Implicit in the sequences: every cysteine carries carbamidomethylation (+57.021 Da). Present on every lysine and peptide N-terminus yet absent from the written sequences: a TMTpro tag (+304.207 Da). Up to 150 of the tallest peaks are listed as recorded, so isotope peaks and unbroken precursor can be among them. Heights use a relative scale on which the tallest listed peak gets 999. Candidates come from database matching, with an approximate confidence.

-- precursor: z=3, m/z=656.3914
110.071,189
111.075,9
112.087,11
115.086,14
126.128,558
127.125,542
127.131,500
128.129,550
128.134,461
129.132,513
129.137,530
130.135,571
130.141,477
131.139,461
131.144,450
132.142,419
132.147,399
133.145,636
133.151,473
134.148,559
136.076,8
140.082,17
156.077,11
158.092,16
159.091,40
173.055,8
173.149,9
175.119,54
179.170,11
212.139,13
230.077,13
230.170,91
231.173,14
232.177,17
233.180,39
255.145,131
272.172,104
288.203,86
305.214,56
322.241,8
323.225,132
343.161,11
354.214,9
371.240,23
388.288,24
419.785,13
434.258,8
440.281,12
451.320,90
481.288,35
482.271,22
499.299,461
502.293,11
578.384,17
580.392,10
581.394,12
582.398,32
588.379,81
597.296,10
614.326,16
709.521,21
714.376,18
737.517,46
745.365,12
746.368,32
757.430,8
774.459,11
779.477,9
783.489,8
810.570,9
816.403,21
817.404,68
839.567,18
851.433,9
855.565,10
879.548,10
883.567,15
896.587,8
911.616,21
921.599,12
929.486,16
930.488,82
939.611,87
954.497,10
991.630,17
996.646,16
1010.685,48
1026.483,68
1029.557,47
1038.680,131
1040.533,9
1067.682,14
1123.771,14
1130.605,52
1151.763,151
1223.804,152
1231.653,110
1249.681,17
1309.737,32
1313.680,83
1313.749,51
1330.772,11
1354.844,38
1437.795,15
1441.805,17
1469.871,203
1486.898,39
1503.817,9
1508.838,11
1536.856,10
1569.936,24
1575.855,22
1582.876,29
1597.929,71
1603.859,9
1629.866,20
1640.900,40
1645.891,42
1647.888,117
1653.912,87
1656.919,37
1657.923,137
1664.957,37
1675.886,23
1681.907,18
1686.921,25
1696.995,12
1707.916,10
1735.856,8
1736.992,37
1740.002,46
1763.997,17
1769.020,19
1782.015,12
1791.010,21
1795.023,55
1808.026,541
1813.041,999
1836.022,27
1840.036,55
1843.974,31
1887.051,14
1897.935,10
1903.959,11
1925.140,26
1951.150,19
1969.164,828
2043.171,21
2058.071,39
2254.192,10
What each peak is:
- y(1), 175.119
- y(2), 272.172
- y(3), 371.240
- y(4), 499.299
- y(5), 614.326
- y(6), 745.365
- y(7), 816.403
- y(8), 929.486
- b(1), 737.517
- b(2)^2, 419.785
- b(3), 939.611
- b(4), 1038.680
- b(5), 1151.763
- y(1)-NH3, 158.092
- y(2)-NH3, 255.145
- y(3)-NH3, 354.214
- y(4)-H2O, 481.288
- y(4)-NH3, 482.271
- y(5)-NH3, 597.296
- b(3)-H2O, 921.599
- a(1), 709.521
- a(2), 810.570
- a(3), 911.616
- a(4), 1010.685
- a(5), 1123.771
- immonium R-NH3, 112.087
- tag ion, 305.214
- reporter ion, 126.128
- reporter ion, 127.125
- reporter ion, 127.131
- reporter ion, 128.129
- reporter ion, 128.134
- reporter ion, 129.132
- reporter ion, 129.137
- reporter ion, 130.135
- reporter ion, 130.141
- reporter ion, 131.139
- reporter ion, 131.144
- reporter ion, 132.142
- reporter ion, 132.147
- reporter ion, 133.145
- reporter ion, 133.151
- reporter ion, 134.148
Likeliest peptide: KTTVLAMDQVPR
Probability: 0.99
Runners-up: none
Theoretical neutral mass: 1966.1531 Da
Error: -0.4 ppm
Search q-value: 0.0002
From protein: proton-translocating NAD(P)(+) transhydrogenase (Nnt, A0A8I6A0P0)
Species: Rattus norvegicus
Precursor neutral mass: 1966.152 Da
Residues whose order the peaks leave open: none

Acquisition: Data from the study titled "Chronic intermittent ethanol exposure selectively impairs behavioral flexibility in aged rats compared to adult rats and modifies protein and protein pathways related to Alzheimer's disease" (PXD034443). The sample was sourced from Rattus norvegicus. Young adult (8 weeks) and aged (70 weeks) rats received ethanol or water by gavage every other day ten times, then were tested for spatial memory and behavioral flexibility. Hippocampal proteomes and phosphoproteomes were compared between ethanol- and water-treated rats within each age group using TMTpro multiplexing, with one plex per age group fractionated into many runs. Conditions of this sample: material: hippocampus; time: young adult (8 weeks old at start); tmt mix: ethanol gavage and water gavage rats; fraction: 14. The sample was digested using trypsin. Measurements were performed with Q Exactive HF as the instrument.